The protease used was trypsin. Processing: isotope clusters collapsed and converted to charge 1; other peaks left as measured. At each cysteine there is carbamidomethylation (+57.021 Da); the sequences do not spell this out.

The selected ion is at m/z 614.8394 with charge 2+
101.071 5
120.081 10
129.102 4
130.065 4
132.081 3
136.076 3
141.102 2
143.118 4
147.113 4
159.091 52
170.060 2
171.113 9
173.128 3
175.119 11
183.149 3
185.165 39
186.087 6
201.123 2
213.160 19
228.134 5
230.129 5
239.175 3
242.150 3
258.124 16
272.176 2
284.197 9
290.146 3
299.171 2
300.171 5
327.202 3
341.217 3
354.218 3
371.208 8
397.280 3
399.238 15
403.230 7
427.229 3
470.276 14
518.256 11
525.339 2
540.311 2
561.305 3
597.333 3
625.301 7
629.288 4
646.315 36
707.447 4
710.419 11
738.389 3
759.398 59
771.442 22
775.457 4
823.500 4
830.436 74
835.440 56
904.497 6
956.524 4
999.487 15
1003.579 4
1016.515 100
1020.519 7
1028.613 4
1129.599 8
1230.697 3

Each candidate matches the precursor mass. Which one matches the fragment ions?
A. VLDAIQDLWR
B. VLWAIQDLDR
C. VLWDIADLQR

Answer: B (VLWAIQDLDR). Matching the b and y ions to the spectrum gives 5 for A, 12 for B and 6 for C.

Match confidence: very high
What each peak is:
m/z 101.07: immonium Q
m/z 159.09: immonium W
m/z 175.12: y1
m/z 185.17: a2
m/z 213.16: b2
m/z 230.13: internal WA-CO
m/z 242.15: internal IQ
m/z 258.12: internal WA
m/z 272.18: internal LW-CO
m/z 290.15: y2
m/z 300.17: internal LW
m/z 371.21: internal LWA
m/z 399.24: b3
m/z 403.23: y3
m/z 470.28: b4
m/z 518.26: y4
m/z 629.29: y5-NH3
m/z 646.32: y5
m/z 759.40: y6
m/z 830.44: y7
m/z 999.49: y8-NH3
m/z 1016.52: y8
m/z 1129.60: y9